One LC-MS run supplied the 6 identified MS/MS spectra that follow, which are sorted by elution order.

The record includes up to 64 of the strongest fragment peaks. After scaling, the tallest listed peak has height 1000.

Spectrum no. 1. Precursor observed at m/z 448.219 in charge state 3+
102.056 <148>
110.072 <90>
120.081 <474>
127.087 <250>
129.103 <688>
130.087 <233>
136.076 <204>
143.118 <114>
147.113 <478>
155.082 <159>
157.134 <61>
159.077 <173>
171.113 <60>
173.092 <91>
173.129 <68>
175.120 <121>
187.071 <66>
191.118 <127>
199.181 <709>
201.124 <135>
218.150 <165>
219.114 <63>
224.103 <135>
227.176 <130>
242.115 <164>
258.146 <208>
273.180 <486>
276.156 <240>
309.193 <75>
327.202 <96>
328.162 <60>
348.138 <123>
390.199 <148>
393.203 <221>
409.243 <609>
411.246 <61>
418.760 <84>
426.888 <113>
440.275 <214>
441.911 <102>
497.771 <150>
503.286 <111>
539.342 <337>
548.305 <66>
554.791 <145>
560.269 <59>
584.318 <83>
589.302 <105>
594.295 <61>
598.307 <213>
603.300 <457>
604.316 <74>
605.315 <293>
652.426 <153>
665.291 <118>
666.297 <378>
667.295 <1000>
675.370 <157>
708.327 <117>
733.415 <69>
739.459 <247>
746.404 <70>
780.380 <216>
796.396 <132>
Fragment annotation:
y1 +K: 147.113
y2 +E: 276.156
y3 +N: 390.199
y4 +L: 503.286
y8++: 497.771
y9++ +N: 554.791
y10++ +S: 598.307
y1-H2O: 129.103
y1-NH3: 130.087
y2-H2O: 258.146
y10-H2O++: 589.302
p-CH4SO+++: 426.888
imm. E: 102.056
imm. F: 120.081
Match: M(+15.99)SNSRFTLNEK, 99%
Elemental formula: C55H91N17O20S; Theoretical neutral mass: 1341.6347 Da; Intensity explained: 27%; Bond coverage: 7 of 10; Residues whose order the peaks leave open: S4-T7

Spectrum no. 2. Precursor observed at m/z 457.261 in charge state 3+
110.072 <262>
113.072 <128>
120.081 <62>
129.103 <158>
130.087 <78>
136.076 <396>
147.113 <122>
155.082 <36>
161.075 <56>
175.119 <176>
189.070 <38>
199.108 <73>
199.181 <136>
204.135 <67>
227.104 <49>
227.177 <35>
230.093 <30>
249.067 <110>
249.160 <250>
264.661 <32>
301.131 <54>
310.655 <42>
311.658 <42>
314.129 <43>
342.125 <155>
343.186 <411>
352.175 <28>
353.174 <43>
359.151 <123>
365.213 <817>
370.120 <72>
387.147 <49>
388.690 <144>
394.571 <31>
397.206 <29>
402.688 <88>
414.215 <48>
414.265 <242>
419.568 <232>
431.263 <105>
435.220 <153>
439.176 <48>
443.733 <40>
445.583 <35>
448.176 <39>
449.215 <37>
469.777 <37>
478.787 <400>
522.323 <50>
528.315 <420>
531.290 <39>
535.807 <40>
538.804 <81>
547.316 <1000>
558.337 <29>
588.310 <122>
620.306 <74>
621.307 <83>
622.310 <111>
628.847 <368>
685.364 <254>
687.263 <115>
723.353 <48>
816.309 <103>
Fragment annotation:
y1 +R: 175.119
y5: 558.337
y7++ +LR: 414.265
y8++ +E: 478.787
y9++ +H: 547.316
y9+++: 365.213
y10++ +Y: 628.847
y10+++: 419.568
b3 +LYH: 414.215
y8-H2O++: 469.777
y9-NH3++: 538.804
a2: 249.160
imm. H: 110.072
imm. Y: 136.076
Match: LYHELRANVVR, 99%
Elemental formula: C61H100N20O16; Theoretical neutral mass: 1368.7626 Da; Intensity explained: 49%; Bond coverage: 6 of 10; Residues whose order the peaks leave open: L5-R6, A7-V10

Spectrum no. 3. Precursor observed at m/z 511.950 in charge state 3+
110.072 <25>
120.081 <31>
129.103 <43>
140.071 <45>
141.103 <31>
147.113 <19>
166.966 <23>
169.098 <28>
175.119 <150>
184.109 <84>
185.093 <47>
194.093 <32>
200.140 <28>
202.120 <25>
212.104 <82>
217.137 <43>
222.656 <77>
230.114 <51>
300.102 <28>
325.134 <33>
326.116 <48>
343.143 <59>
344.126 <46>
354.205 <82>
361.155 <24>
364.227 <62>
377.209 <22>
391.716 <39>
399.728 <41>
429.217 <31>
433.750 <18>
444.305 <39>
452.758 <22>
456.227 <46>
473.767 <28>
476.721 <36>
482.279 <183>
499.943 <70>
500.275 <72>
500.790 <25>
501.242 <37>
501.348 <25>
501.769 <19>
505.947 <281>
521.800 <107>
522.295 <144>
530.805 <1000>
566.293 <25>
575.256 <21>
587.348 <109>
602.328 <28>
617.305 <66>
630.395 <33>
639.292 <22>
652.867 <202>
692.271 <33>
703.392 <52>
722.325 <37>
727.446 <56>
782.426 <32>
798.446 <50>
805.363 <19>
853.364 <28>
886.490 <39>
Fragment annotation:
y1 +R: 175.119
y3 +LR: 444.305
y3++: 222.656
y6++ +GHD: 377.209
y7++ +L: 433.750
y8++ +P: 482.279
y9++ +P: 530.805
y10++ +I: 587.348
y11++ +M: 652.867
y12++ +T: 703.392
b2 +QT: 230.114
b3 +M: 361.155
y8-NH3++: 473.767
y9-H2O++: 521.800
y9-NH3++: 522.295
b2-H2O: 212.104
b3-H2O: 343.143
b3-NH3: 344.126
b4-H2O: 456.227
a2: 202.120
p-H2O+++: 505.947
int. PPLGHD: 617.305
imm. H: 110.072
Match: QTMIPPLGHDLRR, 99%
Elemental formula: C66H112N22O18S; Theoretical neutral mass: 1532.8246 Da; Intensity explained: 65%; Bond coverage: 9 of 12; Residues whose order the peaks leave open: G8-D10, L11-R12
Likely also present: KM(+15.99)WDDLPEVVRK [z=3] - y1 147.113, y5 630.395, b5 692.271, y6 727.446, b6 805.363

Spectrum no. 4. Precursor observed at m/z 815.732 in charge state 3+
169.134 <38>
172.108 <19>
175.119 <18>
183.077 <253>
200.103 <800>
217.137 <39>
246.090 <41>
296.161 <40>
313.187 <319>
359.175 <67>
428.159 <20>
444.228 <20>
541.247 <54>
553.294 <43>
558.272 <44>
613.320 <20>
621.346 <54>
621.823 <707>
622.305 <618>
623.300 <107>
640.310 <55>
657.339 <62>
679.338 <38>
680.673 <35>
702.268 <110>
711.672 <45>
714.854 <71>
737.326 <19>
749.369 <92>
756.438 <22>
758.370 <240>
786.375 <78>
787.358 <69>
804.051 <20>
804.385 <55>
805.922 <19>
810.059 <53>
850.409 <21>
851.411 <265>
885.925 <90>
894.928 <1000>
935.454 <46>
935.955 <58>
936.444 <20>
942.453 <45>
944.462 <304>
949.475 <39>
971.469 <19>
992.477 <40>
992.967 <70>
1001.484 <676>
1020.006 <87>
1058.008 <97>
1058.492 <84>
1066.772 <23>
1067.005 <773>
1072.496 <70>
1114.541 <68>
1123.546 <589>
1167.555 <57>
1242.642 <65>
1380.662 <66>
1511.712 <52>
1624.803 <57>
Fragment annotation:
y1 +R: 175.119
y6: 622.305
y7 +D: 737.326
y8 +I: 850.409
y9 +V: 949.475
y10++ +R: 553.294
y11 +H: 1242.642
y11++: 621.823
y12++ +D: 679.338
y13++ +A: 714.854
y14++ +S: 758.370
y15++ +W: 851.411
y16++ +S: 894.928
y17++ +V: 944.462
y18++ +N: 1001.484
y19++ +M: 1067.005
y19+++: 711.672
y20++ +I: 1123.546
b2 +AQ: 200.103
b3 +I: 313.187
b4 +M: 444.228
b5 +N: 558.272
b6 +V: 657.339
y14-H2O++: 749.369
y16-H2O++: 885.925
y17-H2O++: 935.454
y17-NH3++: 935.955
y18-H2O++: 992.477
y18-NH3++: 992.967
y19-H2O++: 1058.008
y19-NH3++: 1058.492
y20-H2O++: 1114.541
b2-NH3: 183.077
b3-NH3: 296.161
b5-NH3: 541.247
b6-NH3: 640.310
a2: 172.108
p-NH3+++: 810.059
int. MN: 246.090
int. IMN: 359.175
Match: AQIMNVSWSADHRVIDGATMSR, 99%
Elemental formula: C102H165N33O33S2; Theoretical neutral mass: 2444.1689 Da; Intensity explained: 87%; Bond coverage: 16 of 21; Residues whose order the peaks leave open: A1-Q2, G17-S21

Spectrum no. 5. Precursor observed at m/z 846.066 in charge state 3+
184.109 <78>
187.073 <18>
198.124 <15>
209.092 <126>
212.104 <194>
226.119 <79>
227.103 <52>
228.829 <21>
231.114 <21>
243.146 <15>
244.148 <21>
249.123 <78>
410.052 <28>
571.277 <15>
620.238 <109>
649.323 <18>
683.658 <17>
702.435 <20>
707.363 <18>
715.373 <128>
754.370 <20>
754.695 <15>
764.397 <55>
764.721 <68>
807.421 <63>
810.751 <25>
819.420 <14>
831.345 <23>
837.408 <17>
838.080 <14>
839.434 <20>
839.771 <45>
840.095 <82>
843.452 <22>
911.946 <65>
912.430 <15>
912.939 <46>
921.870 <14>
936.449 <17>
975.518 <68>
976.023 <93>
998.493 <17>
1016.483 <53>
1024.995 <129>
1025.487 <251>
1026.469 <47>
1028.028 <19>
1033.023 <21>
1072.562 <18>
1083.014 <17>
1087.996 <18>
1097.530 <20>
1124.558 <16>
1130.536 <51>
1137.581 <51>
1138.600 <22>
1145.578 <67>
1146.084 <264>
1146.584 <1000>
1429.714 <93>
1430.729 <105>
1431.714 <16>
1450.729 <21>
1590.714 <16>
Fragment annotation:
y7: 764.397
y10 +FLN: 1138.600
y13 +PGH: 1429.714
y13++: 715.373
y16++ +MFD: 911.946
y18++ +PE: 1024.995
y20++ +PN: 1130.536
y15-H2O++: 837.408
y18-NH3++: 1016.483
a2: 249.123
y18++ iso1: 1025.487
y13 iso1: 1430.729
Match: EFPNPEMFDPGHFLNGNGNFKK, 90%
Elemental formula: C116H162N30O33S; Theoretical neutral mass: 2535.1641 Da; Intensity explained: 25%; Bond coverage: 6 of 21; Residues whose order the peaks leave open: E1-F2, P3-N4, P5-E6, M7-D9, P10-H12, F13-N15, G16-K22

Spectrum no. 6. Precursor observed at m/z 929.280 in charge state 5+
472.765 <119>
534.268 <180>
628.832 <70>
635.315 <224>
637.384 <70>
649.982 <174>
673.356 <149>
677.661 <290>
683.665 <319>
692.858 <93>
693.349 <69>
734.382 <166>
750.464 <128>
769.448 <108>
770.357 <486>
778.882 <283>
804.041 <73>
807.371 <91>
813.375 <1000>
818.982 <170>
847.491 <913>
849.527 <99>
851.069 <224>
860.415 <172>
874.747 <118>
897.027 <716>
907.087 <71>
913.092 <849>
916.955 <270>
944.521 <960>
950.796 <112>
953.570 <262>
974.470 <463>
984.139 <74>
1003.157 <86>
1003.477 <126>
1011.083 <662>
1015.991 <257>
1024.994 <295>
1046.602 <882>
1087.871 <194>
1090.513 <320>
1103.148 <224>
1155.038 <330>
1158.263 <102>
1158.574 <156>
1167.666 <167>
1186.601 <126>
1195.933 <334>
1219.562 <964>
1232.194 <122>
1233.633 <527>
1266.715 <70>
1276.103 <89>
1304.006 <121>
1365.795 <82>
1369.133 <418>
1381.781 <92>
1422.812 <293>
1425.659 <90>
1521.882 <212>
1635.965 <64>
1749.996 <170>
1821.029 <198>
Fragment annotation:
y5: 635.315
y6 +V: 734.382
y8 +PL: 944.521
y8++: 472.765
y12: 1381.781
y13++ +R: 769.448
y14++ +V: 818.982
y15++ +G: 847.491
y16++ +V: 897.027
y17++ +L: 953.570
y18++ +D: 1011.083
y19++ +A: 1046.602
y20++ +I: 1103.148
y21++ +E: 1167.666
y22++ +E: 1232.194
b4: 534.268
b10++: 628.832
b11++ +Q: 692.858
b13++ +GD: 778.882
b14++ +Y: 860.415
b15++ +I: 916.955
b16++ +D: 974.470
b16+++: 649.982
b17++ +T: 1024.994
b17+++: 683.665
b18++ +M: 1090.513
b19++ +E: 1155.038
b19+++: 770.357
b20++ +E: 1219.562
b20+++: 813.375
b21++ +I: 1276.103
b21+++: 851.069
b22+++ +A: 874.747
b23++ +D: 1369.133
b23+++: 913.092
b28+++: 1087.871
b31+++ +PNI: 1195.933
b32+++ +L: 1233.633
y11-H2O: 1266.715
b17-H2O++: 1015.991
int. PLVFTD: 673.356
Match: RYVDSQRHTIQGDYIDTMEEIADLVGVRPNILPLVFTDPR, 99%
Elemental formula: C205H325N57O64S; Theoretical neutral mass: 4641.3650 Da; Intensity explained: 83%; Bond coverage: 23 of 39; Residues whose order the peaks leave open: R1-D4, S5-I10, G12-D13, P29-I31, P33-L34, F36-R40

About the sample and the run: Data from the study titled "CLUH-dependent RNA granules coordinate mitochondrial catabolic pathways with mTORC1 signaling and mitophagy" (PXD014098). Sampled organism(s): Mus musculus. Sample conditions: material: primary hepatocytes; genotype: liver-specific Cluh knockout. enzyme=trypsin. Peptides were fragmented with HCD and the spectra were recorded on Q Exactive.